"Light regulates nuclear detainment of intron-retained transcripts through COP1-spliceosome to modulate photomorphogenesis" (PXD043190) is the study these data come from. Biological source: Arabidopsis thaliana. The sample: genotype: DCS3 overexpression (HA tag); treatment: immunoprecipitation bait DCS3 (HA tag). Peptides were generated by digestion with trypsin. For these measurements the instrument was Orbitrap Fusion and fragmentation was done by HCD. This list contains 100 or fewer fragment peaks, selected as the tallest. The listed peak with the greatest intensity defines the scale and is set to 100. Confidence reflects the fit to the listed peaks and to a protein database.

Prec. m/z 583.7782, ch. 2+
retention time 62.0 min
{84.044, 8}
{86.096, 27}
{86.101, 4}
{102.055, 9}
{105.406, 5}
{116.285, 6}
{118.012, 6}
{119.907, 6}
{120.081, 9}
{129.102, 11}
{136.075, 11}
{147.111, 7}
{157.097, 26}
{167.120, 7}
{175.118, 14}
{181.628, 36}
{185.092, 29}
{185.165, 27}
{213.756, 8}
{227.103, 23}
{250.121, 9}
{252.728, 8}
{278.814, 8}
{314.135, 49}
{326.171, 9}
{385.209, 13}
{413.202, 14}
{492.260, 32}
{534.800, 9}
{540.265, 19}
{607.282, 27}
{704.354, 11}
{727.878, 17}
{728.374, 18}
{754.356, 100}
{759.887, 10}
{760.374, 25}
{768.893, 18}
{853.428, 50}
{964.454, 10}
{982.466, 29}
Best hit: SPEVFDSMVR
Confidence: 0.99
PTMs: none; Precursor mass error: -1.6 ppm; Intensity explained: 62%; Backbone bonds with an ion: 7 of 9; Neutral mass: 1165.542 Da; Order not fixed by the main ion series: S7-V9
Explained peaks:
84.04,imm E-H2O
102.06,imm E
120.08,imm F
157.10,a2
175.12,y1
185.09,b2
227.10,int. PE
314.14,b3
326.17,int. PEV
385.21,a4
413.20,b4
492.26,y4
540.27,y9^2
607.28,y5
754.36,y6
853.43,y7
964.45,y8-H2O
982.47,y8